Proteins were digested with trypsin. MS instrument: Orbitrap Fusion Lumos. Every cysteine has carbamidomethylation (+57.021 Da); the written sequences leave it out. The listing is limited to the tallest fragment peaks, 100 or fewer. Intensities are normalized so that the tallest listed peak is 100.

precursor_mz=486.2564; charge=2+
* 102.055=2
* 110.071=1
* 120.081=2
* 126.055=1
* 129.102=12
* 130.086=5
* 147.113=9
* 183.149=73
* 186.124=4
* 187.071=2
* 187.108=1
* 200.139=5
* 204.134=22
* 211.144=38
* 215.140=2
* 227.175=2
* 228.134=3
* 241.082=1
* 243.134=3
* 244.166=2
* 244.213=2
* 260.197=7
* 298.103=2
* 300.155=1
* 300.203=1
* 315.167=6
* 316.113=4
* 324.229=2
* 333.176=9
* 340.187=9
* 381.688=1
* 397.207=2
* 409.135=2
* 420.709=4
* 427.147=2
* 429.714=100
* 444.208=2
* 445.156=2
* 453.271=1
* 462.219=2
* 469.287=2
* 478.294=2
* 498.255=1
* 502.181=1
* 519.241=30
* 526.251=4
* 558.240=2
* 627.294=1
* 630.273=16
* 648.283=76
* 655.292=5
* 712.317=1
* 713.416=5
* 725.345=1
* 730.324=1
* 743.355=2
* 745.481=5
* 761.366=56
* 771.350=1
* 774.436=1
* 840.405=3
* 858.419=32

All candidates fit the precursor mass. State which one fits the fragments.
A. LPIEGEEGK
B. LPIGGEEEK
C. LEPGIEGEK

Option: A; peptide: LPIEGEEGK.

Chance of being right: 99%
Labelled peaks: 102.06 -> immonium E, 129.10 -> y1-H2O, 130.09 -> y1-NH3, 147.11 -> y1, 183.15 -> a2, 186.12 -> y2-H2O, 187.07 -> int. EG, 187.11 -> y2-NH3, 204.13 -> y2, 211.14 -> b2, 215.14 -> int. IE-CO, 243.13 -> int. IE, 298.10 -> int. EGE-H2O, 300.16 -> int. IEG, 315.17 -> y3-H2O, 316.11 -> int. EGE, 324.23 -> b3, 333.18 -> y3, 340.19 -> int. PIE, 397.21 -> int. PIEG, 420.71 -> y8-H2O^2, 429.71 -> y8^2, 444.21 -> y4-H2O, 445.16 -> int. EGEE, 453.27 -> b4, 462.22 -> y4, 519.24 -> y5, 526.25 -> int. PIEGE, 630.27 -> y6-H2O, 648.28 -> y6, 655.29 -> int. PIEGEE, 743.36 -> y7-H2O, 761.37 -> y7, 840.41 -> y8-H2O, 858.42 -> y8